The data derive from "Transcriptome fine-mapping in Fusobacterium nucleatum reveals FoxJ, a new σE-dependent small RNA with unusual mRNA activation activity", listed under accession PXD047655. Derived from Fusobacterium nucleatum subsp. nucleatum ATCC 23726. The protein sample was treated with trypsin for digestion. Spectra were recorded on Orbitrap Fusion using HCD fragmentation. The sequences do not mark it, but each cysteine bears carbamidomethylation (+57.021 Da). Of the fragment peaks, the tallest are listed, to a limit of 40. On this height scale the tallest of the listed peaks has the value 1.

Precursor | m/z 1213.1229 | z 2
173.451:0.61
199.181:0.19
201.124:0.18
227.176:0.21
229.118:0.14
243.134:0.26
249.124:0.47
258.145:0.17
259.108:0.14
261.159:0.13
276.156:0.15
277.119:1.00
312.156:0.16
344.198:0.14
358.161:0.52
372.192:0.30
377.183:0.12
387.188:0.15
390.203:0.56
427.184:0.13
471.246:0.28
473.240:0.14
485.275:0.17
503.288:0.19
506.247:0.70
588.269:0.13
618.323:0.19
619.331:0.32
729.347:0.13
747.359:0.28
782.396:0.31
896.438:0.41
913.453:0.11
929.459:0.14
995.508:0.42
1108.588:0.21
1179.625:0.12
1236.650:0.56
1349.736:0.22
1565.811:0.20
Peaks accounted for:
| m/z | ion |
|---|---|
| 199.181 | internal-IL-28 |
| 201.124 | internal-IS |
| 227.176 | internal-IL |
| 229.118 | internal-DI |
| 243.134 | internal-LE |
| 249.124 | a2 |
| 258.145 | y2-18 |
| 259.108 | b2-18 |
| 261.159 | internal-FI |
| 276.156 | y2 |
| 277.119 | b2 |
| 358.161 | internal-LED |
| 372.192 | b3-18 |
| 377.183 | internal-VNY |
| 387.188 | y3-18 |
| 390.203 | b3 |
| 471.246 | internal-ILED |
| 485.275 | b4-18 |
| 503.288 | b4 |
| 506.247 | y4 |
| 619.331 | y5 |
| 729.347 | b6-18 |
| 747.359 | b6 |
| 782.396 | y6 |
| 896.438 | y7 |
| 929.459 | b8-18 |
| 995.508 | y8 |
| 1108.588 | y9 |
| 1179.625 | y10 |
| 1236.650 | y11 |
| 1349.736 | y12 |
| 1565.811 | y14 |
Suggested sequence: EFILEDISEIGAIVNYITEEK (prob. 99%)
Calculated monoisotopic mass: 2424.2312 Da
Precursor mass error: +0.0 ppm
Explained intensity: 85%
Backbone bonds with an ion: 15 of 20
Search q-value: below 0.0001
Protein match: Methylenetetrahydrofolate--tRNA-(uracil-5-)-methyltransferase TrmFO (trmFO, Q8REM9)
Species: Fusobacterium nucleatum
Observed mass: 2424.231 Da
Residues whose order the peaks leave open: E1-F2, E5-D6, S8-E9, T18-E19, E20-K21